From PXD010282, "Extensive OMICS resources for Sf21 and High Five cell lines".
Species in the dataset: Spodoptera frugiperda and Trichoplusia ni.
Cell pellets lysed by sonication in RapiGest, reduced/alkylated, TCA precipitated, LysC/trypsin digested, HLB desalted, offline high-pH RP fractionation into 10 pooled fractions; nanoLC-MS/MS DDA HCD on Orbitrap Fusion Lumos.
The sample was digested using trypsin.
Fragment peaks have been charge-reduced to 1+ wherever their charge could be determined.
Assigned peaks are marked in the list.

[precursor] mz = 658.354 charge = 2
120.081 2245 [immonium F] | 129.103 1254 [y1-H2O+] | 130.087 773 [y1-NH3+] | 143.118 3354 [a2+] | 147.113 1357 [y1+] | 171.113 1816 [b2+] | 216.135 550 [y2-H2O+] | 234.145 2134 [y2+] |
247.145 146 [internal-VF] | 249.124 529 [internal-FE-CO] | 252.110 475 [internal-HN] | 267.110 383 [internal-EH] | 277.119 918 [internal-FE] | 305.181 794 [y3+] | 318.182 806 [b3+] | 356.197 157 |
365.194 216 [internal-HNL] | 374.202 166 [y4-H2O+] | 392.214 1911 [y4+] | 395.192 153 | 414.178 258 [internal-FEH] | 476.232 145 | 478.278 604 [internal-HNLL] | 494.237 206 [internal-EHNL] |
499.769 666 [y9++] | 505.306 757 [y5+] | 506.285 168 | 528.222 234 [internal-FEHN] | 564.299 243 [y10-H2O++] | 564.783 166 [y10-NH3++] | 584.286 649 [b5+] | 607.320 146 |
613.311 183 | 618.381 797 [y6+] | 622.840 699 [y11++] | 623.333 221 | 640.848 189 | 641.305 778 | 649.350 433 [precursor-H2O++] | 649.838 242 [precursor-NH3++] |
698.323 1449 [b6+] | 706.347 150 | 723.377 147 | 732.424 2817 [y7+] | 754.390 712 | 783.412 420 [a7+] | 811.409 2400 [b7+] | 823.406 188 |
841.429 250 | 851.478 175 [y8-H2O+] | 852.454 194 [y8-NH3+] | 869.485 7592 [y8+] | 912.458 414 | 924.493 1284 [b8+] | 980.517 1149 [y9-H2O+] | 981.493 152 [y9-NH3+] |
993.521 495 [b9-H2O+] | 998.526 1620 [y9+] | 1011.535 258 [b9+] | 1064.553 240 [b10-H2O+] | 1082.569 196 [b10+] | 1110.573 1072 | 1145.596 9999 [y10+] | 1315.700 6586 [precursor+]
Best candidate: AVFEHNLLSASK 99%
Mods: none
Theoretical neutral mass: 1314.6932 Da
Matched intensity: 93%
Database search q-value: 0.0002
Order not shown by the fragments: none